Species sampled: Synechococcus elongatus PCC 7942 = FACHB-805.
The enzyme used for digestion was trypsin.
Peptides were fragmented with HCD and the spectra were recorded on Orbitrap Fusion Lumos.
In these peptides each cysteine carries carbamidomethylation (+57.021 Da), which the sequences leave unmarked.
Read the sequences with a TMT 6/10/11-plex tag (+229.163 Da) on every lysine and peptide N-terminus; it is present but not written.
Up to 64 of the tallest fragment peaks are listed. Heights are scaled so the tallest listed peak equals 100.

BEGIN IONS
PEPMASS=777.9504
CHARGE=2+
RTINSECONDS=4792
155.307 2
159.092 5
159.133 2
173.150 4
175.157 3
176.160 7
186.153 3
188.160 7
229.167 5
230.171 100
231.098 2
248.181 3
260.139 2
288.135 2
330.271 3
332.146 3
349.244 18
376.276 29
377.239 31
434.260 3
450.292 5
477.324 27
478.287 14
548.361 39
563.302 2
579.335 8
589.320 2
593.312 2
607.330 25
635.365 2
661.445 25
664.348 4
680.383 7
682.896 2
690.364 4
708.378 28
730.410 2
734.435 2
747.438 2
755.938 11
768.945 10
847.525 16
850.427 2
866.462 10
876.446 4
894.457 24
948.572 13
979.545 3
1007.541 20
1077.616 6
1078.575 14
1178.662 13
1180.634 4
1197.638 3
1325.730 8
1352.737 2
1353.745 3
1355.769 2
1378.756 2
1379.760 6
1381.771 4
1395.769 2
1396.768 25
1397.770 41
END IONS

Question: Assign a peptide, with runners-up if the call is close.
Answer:
- FTETWLATK (confidence 99%)

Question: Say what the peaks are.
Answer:
* 159.092 = imm(W)
* 230.171 = cleaved tag
* 231.098 = internal-TE
* 260.139 = internal-TW-CO
* 288.135 = internal-TW
* 332.146 = internal-TET
* 349.244 = a1
* 376.276 = y1
* 377.239 = b1
* 450.292 = a2
* 477.324 = y2
* 478.287 = b2
* 548.361 = y3
* 579.335 = a3
* 589.320 = b3-H2O
* 607.330 = b3
* 661.445 = y4
* 680.383 = a4
* 690.364 = b4-H2O
* 708.378 = b4
* 768.945 = parent-H2O++
* 847.525 = y5
* 866.462 = a5
* 876.446 = b5-H2O
* 894.457 = b5
* 948.572 = y6
* 979.545 = a6
* 1007.541 = b6
* 1077.616 = y7
* 1078.575 = b7
* 1178.662 = y8